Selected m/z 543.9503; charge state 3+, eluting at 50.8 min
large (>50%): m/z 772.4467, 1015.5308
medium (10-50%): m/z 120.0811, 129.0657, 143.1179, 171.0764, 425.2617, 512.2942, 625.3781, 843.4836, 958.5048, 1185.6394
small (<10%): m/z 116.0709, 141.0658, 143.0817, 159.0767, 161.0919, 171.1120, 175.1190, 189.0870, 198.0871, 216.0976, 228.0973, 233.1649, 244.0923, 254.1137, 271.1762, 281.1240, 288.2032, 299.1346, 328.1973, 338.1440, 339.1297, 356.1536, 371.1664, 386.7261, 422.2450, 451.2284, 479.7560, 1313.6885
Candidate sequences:
1) GASTGAGLGN(+0.98)AFLSHIR (0.99)
Mods: deamidation on N10 | Elemental formula: C70H112N22O23 | Error: +1.2 ppm | Explained intensity: 89% | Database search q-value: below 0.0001 | Species: Sordaria macrospora | Neutral mass: 1628.829 Da
Assigned peaks: 175.1190 y1, 288.2032 y2, 425.2617 y3, 512.2942 y4, 625.3781 y5, 772.4467 y6, 386.7261 y6++, 843.4836 y7, 422.2450 y7++, 958.5048 y8, 479.7560 y8++, 1015.5308 y9, 1185.6394 y11, 1313.6885 y13, 129.0657 b2, 216.0976 b3, 271.1762 y2-NH3, 198.0871 b3-H2O, 299.1346 b4-H2O, 356.1536 b5-H2O, 141.0658 internal AS-H2O, 143.1179 internal GL-CO, 159.0767 internal AS, 161.0919 internal ST-CO, 171.0764 internal ST-H2O, 171.1120 internal GL, 189.0870 internal ST, 244.0923 internal GN(+0.98)A, 120.0811 Imm-F

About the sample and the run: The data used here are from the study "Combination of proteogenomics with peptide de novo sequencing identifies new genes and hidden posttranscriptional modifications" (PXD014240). The sample was obtained from Sordaria macrospora. The sample: strain: R19027 (wild type); genotype: wild type; genome: PRJNA391581; material: mycelium; time: 7 days; medium: BMM liquid medium; method: trypsin digestion, pH 8. Proteolysis was carried out with trypsin.